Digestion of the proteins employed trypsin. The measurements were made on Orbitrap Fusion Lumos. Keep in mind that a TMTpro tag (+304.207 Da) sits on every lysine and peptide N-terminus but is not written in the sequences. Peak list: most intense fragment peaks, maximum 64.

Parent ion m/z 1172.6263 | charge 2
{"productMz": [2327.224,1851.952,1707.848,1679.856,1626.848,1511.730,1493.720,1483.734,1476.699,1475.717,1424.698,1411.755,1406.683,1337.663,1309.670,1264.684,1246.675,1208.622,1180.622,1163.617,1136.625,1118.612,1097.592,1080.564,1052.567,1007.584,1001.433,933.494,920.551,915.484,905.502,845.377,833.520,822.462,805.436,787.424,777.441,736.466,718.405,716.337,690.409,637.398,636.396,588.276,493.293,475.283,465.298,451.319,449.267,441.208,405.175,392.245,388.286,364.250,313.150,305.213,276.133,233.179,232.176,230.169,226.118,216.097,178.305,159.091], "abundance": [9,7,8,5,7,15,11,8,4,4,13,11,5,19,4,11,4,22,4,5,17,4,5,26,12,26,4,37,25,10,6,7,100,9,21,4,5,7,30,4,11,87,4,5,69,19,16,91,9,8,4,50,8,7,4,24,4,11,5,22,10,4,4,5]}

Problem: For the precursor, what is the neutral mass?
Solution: 2343.238 Da, obtained as 2 × (m/z − 1.00728).

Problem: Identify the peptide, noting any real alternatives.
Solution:
1. STPQSQFQESSPVWK 0.99

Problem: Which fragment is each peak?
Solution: 159.09 is immonium W; 216.10 is int QS; 226.12 is int PQ; 276.13 is int QF; 305.21 is whole tag; 313.15 is int PQS; 364.25 is a1+; 392.25 is b1+; 405.18 is int FQE; 441.21 is int PQSQ; 451.32 is y1+; 465.30 is a2+; 475.28 is b2-H2O+; 493.29 is b2+; 588.28 is int PQSQF; 637.40 is y2+; 690.41 is a4+; 716.34 is int PQSQFQ; 718.41 is b4+; 736.47 is y3+; 777.44 is a5+; 787.42 is b5-H2O+; 805.44 is b5+; 833.52 is y4+; 905.50 is a6+; 915.48 is b6-H2O+; 920.55 is y5+; 933.49 is b6+; 1007.58 is y6+; 1052.57 is a7+; 1080.56 is b7+; 1118.61 is y7-H2O+; 1136.63 is y7+; 1163.62 is precursor-H2O++; 1180.62 is a8+; 1208.62 is b8+; 1246.68 is y8-H2O+; 1264.68 is y8+; 1309.67 is a9+; 1337.66 is b9+; 1406.68 is b10-H2O+; 1411.76 is y9+; 1424.70 is b10+; 1483.73 is a11+; 1493.72 is b11-H2O+; 1511.73 is b11+; 1626.85 is y11+; 1679.86 is a13+; 1707.85 is b13+; 1851.95 is y13+

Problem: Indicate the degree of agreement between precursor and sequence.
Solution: Calculation gives m/z 1172.6251, hence an error of +1.0 ppm.

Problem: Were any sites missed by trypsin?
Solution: There are none.

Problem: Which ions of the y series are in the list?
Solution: y1, y2, y3, y4, y5, y6, y7, y8, y9, y11 and y13.

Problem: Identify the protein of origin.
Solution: Methylmalonyl-CoA epimerase, mitochondrial (Mcee, Q9D1I5), residues 32 to 46.